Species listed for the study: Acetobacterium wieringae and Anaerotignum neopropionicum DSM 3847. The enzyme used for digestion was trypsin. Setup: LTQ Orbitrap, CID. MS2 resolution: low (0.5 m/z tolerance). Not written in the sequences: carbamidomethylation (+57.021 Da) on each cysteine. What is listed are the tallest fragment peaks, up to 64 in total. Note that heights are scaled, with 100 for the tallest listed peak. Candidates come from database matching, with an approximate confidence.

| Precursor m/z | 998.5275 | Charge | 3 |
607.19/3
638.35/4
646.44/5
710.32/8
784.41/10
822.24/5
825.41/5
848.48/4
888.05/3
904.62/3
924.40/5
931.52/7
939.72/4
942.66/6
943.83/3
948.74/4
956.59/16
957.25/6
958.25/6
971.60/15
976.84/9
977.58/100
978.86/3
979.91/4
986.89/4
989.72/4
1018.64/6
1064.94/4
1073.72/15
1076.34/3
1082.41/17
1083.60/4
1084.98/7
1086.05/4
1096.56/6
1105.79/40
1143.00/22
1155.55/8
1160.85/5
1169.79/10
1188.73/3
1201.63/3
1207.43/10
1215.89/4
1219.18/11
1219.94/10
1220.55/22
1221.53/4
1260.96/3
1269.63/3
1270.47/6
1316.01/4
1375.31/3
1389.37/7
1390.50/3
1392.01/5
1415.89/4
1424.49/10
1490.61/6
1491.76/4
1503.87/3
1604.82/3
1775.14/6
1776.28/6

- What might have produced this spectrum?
    LGIGDVTKPLPEAVITGLHSAVDEM[Oxidation]ASEK	very strong

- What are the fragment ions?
  - b13++, 646.44
- y6, 710.32
- b8, 784.41
- y7, 825.41
- y8, 924.40
- b19++, 956.59
- b10-NH3, 977.58
- b11-H2O, 1073.72
- y10, 1082.41
- y10 isotope, 1083.60
- b22++, 1084.98
- y21++, 1105.79
- b23++, 1143.00
- y22++, 1169.79
- b24++, 1207.43
- y11, 1219.18
- b12, 1220.55
- b12 isotope, 1221.53
- y24++, 1269.63
- b28++, 1424.49
- y14, 1490.61
- y14 isotope, 1491.76
- b15, 1503.87
- b16, 1604.82
- b18, 1775.14
- b18 isotope, 1776.28

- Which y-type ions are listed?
  y6, y7, y8, y10, y11, y14, y21, y22 and y24.

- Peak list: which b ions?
  b8, b12, b13, b15, b16, b18, b19, b22, b23, b24 and b28.

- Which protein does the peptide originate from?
  LL-diaminopimelate aminotransferase (dapL, A0A1F2PM16, Acetobacterium wieringae), residues 39 to 67.

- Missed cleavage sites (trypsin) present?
  No.